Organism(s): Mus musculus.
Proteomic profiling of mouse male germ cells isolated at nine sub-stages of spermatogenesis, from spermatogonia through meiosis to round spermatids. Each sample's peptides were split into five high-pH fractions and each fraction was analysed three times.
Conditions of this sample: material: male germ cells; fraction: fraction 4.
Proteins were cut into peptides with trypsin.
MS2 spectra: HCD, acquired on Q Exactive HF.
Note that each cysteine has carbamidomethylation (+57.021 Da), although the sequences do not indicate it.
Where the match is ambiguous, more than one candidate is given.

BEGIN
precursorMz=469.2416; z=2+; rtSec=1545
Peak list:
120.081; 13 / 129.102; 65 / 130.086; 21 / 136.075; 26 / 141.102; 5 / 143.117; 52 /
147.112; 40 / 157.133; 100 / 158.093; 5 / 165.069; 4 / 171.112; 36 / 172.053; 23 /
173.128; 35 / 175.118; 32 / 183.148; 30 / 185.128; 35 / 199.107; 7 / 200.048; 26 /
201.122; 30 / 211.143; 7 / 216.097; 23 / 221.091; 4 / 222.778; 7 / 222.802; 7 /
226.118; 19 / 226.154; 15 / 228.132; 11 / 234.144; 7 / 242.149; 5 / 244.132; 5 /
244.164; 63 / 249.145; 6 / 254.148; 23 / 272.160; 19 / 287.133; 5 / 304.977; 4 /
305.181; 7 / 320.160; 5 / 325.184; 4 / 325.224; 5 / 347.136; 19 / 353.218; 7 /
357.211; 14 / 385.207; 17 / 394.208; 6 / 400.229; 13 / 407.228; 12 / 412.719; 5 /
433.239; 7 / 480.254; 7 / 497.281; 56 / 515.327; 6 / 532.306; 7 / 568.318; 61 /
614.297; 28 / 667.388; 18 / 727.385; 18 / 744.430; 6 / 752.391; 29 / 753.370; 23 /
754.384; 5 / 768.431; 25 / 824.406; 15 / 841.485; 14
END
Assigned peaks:
y1-18	129.102
y1-17	130.086
imm. Y	136.075
y1	147.112
a2	157.133
b2	185.128
y2-18	226.154
y2	244.164
b3-18	254.148
b3	272.160
int(ASQ)	287.133
int(SQM)	347.136
y3	407.228
y6	753.370
y7	824.406
Interpretation: IASQMYPK 99%
Mods: none
Intensity explained: 38%
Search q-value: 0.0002
Residues whose order the peaks leave open: Q4-M5